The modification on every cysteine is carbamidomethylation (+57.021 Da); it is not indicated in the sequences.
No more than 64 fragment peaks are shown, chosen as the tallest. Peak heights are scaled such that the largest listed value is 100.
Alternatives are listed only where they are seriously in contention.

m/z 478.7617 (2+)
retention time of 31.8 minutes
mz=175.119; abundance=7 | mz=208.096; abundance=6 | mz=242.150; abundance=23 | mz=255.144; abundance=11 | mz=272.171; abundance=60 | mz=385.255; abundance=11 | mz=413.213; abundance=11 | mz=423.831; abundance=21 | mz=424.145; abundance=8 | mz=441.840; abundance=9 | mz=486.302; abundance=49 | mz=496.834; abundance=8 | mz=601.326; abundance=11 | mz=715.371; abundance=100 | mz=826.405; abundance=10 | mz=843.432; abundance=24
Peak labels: y1 = 175.12; y2 = 272.17; y3 = 385.26; y4 = 486.30; y5 = 601.33; y6 = 715.37; y7 = 843.43; b2 = 242.15; y2-17 = 255.14; y7-17 = 826.41; y7-18^2 = 413.21
Leading candidate: IQNDTIPR
Posterior probability: 0.99
PTMs: none
Precursor error: +0.2 ppm
Matched intensity: 86%
Bonds covered: 7 of 7
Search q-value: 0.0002
Observed mass: 955.509 Da
Order not fixed by the main ion series: none

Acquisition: Sample details: organism: Synechococcus sp; material: cells; medium: Aquil synthetic seawater. The protease here was trypsin. Source instrument: Q Exactive.